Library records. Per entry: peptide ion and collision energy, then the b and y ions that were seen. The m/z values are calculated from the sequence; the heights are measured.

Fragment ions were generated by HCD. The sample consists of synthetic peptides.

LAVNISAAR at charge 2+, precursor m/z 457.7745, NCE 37
#1 175.119 (Intensität 32.8) y1
#2 185.128 (Intensität 58.3) b2
#3 246.156 (Intensität 4.4) y2
#4 284.197 (Intensität 4.6) b3
#5 317.193 (Intensität 13.1) y3
#6 398.240 (Intensität 3.2) b4
#7 404.225 (Intensität 71.9) y4
#8 511.324 (Intensität 0.5) b5
#9 517.309 (Intensität 48.1) y5
#10 631.352 (Intensität 100.0) y6
#11 730.421 (Intensität 54.9) y7
#12 801.458 (Intensität 28.4) y8

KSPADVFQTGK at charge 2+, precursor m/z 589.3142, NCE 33
#1 147.113 (Intensität 7.4) y1
#2 204.134 (Intensität 13.5) y2
#3 216.134 (Intensität 27.4) b2
#4 305.182 (Intensität 20.5) y3
#5 313.187 (Intensität 0.9) b3
#6 373.198 (Intensität 0.6) b7++
#7 384.224 (Intensität 0.7) b4
#8 433.241 (Intensität 12.7) y4
#9 437.227 (Intensität 0.4) b8++
#10 481.751 (Intensität 100.0) y9++
#11 499.251 (Intensität 3.4) b5
#12 516.261 (Intensität 3.1) b10++
#13 525.267 (Intensität 9.1) y10++
#14 580.309 (Intensität 42.9) y5
#15 598.320 (Intensität 3.7) b6
#16 679.377 (Intensität 18.2) y6
#17 794.404 (Intensität 32.1) y7
#18 865.441 (Intensität 26.1) y8
#19 873.446 (Intensität 2.7) b8
#20 962.494 (Intensität 82.2) y9
#21 974.494 (Intensität 1.5) b9
#22 1031.516 (Intensität 6.5) b10
#23 1049.526 (Intensität 34.1) y10

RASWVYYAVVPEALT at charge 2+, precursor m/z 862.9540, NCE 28
#1 120.066 (Intensität 2.2) y1
#2 463.730 (Intensität 5.3) b7++
#3 499.248 (Intensität 11.6) b8++
#4 530.282 (Intensität 41.1) y5
#5 548.782 (Intensität 13.2) b9++
#6 598.317 (Intensität 6.7) b10++
#7 600.325 (Intensität 3.7) b5
#8 629.350 (Intensität 9.0) y6
#9 646.843 (Intensität 3.9) b11++
#10 746.883 (Intensität 4.1) b13++
#11 763.389 (Intensität 4.5) b6
#12 803.425 (Intensität 8.2) b14++
#13 926.452 (Intensität 6.7) b7
#14 997.489 (Intensität 10.4) b8
#15 1096.557 (Intensität 28.1) b9
#16 1195.626 (Intensität 100.0) b10
#17 1421.721 (Intensität 4.5) b12
#18 1492.758 (Intensität 5.9) b13